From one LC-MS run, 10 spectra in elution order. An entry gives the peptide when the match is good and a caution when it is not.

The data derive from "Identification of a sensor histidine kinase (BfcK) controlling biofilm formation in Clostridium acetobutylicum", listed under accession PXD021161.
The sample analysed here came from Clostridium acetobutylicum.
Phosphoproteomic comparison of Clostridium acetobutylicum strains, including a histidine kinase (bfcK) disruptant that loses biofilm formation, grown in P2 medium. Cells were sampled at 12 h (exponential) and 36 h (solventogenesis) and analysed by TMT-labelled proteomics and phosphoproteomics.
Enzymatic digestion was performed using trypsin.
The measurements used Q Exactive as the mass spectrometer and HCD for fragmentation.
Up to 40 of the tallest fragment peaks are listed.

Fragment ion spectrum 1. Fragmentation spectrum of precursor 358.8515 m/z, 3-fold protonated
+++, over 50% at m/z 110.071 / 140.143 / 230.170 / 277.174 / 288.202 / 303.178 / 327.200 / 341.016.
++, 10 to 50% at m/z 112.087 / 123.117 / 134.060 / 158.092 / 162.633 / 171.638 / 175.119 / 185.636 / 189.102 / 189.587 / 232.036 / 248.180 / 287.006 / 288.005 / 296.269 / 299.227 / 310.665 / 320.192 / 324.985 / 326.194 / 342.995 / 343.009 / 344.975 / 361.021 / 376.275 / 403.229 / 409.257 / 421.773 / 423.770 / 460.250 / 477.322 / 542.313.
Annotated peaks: no ion series assigned
Rank 1: unknown

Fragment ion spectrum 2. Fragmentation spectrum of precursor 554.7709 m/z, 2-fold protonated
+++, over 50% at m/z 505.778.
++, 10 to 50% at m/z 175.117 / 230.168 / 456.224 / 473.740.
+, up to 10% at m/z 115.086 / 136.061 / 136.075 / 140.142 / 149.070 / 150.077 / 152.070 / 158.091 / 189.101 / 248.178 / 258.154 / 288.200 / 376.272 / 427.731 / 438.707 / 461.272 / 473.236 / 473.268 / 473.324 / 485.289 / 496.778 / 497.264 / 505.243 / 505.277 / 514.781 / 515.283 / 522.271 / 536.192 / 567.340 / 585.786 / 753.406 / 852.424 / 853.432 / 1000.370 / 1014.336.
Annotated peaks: 175.117 [y1+], 567.340 [b3+], 753.406 [b5+], 158.091 [y1-NH3+], 258.154 [y2-H3PO4+], 505.778 [precursor-H3PO4++], 230.168 [cleaved tag]
Rank 1: (+229.16)-SHIGET(+79.97)R (confidence 0.40)

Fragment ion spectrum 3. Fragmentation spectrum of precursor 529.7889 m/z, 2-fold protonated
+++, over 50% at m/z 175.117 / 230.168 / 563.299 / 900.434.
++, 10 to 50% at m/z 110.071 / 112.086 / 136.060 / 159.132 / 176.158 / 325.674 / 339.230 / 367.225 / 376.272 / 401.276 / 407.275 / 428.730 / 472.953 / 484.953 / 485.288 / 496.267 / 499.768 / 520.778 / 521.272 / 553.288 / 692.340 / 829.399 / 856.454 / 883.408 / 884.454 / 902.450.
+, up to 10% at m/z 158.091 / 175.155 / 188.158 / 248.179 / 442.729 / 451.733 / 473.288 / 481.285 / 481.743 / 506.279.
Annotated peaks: 175.117 [y1+], 506.279 [y4+], 563.299 [y5+], 692.340 [y6+], 367.225 [b1+], 496.267 [b2+], 553.288 [b3+], 325.674 [b4++], 884.454 [b6+], 442.729 [b6++], 158.091 [y1-NH3+], 339.230 [a1+], 856.454 [a6+], 520.778 [precursor-H2O++], 521.272 [precursor-NH3++], 110.071 [H immonium], 112.086 [R-NH3 immonium], 230.168 [cleaved tag]
Rank 1: (+229.16)-HEGPPHR (confidence 0.75)

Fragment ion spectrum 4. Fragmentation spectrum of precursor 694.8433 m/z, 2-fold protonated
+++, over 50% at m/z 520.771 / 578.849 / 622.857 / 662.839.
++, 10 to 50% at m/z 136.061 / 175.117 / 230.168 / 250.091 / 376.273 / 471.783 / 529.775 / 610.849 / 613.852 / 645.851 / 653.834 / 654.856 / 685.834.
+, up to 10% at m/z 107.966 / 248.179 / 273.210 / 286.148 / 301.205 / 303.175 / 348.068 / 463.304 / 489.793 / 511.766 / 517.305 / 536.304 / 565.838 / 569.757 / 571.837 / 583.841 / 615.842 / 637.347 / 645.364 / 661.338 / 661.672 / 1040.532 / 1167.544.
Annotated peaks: no ion series assigned
Rank 1: unknown

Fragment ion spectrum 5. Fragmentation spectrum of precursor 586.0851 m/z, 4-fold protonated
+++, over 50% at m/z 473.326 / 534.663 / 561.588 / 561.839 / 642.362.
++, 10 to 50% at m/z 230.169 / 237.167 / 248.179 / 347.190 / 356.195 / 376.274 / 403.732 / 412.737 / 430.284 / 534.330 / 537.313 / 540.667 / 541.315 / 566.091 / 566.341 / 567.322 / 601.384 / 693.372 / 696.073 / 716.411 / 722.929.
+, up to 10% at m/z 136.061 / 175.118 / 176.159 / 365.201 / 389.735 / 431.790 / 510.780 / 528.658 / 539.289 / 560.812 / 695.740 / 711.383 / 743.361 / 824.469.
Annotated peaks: 376.274 [y1+], 431.790 [y3++], 567.322 [y8+++], 430.284 [b2+], 642.362 [b4+], 561.588 [precursor-H3PO4++++], 230.169 [cleaved tag], 561.839 [precursor-H3PO4++++ iso1]
Rank 1: (+229.16)-SIPDPTK(+229.16)DS(+79.97)K(+229.16)EK(+229.16) (confidence 0.30); (+229.16)-SIPDPT(+79.97)K(+229.16)DSK(+229.16)EK(+229.16) (confidence 0.05)

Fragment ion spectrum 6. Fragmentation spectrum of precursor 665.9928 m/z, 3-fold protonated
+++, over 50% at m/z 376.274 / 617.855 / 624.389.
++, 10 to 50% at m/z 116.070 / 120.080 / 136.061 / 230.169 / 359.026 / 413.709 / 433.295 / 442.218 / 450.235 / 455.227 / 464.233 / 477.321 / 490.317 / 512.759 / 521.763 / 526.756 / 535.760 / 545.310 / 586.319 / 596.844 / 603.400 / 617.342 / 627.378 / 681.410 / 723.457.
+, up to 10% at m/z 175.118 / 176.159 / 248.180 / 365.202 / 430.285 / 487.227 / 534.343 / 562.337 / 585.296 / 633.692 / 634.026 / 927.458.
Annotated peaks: no ion series assigned
Rank 1: unknown

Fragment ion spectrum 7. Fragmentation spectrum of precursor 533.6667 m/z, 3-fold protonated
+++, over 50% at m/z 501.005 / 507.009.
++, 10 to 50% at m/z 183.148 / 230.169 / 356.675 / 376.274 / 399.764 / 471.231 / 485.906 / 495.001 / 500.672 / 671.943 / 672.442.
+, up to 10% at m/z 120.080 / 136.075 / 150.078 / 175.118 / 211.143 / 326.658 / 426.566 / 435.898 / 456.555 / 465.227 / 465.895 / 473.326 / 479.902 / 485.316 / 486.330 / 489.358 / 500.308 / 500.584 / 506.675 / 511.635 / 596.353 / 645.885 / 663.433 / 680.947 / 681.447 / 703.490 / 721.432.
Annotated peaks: 376.274 [y1+], 489.358 [y2+], 703.490 [y4+], 399.764 [b4-H3PO4++], 501.005 [precursor-H3PO4+++], 230.169 [cleaved tag]
Rank 1: (+229.16)-AGK(+229.16)T(+79.97)TLLK(+229.16) (confidence 0.55)

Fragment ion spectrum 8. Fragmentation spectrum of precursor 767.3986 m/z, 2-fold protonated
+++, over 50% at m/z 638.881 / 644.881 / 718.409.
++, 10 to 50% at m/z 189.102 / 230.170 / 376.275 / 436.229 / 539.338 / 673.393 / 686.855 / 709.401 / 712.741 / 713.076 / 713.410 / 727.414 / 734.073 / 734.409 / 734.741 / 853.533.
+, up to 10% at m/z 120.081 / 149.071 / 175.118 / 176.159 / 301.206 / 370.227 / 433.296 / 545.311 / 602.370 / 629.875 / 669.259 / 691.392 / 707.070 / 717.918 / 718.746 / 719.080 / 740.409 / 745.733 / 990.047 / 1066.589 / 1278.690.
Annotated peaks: 376.275 [y1+], 1066.589 [y7+], 370.227 [b2-H3PO4+], 718.409 [precursor-H3PO4++], 120.081 [F immonium], 230.170 [cleaved tag]
Rank 1: (+229.16)-GT(+79.97)FNC(+57.02)VAVK(+229.16) (confidence 0.35)

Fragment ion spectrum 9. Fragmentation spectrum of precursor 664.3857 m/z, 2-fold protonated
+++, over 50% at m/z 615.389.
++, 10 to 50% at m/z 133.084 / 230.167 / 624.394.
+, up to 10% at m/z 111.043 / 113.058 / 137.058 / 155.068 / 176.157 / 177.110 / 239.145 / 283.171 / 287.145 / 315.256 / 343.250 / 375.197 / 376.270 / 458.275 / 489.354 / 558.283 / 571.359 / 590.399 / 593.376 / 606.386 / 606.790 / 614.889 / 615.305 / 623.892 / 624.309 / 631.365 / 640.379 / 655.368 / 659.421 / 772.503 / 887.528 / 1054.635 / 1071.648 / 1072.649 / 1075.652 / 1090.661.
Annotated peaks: 376.270 [y1+], 489.354 [y2+], 590.399 [y3+], 343.250 [b1+], 458.275 [b2+], 571.359 [b3+], 659.421 [y4-H3PO4+], 772.503 [y5-H3PO4+], 887.528 [y6-H3PO4+], 640.379 [b4-H3PO4+], 315.256 [a1+], 615.389 [precursor-H3PO4++], 655.368 [precursor-H2O++], 230.167 [cleaved tag]
Rank 1: (+229.16)-IDLS(+79.97)TLK(+229.16) (confidence 0.85)
Precursor mass error: +0.2 ppm; Order not shown by the fragments: none

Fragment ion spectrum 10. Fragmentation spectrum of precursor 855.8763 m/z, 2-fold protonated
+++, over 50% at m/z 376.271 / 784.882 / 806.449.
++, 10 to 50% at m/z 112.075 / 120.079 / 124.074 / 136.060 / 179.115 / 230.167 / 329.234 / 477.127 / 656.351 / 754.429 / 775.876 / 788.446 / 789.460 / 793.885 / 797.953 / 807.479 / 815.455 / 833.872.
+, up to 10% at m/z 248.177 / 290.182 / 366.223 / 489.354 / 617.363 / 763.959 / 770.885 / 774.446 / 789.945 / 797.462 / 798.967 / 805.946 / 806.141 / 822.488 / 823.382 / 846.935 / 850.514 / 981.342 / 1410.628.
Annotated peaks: no ion series assigned
Rank 1: no confident match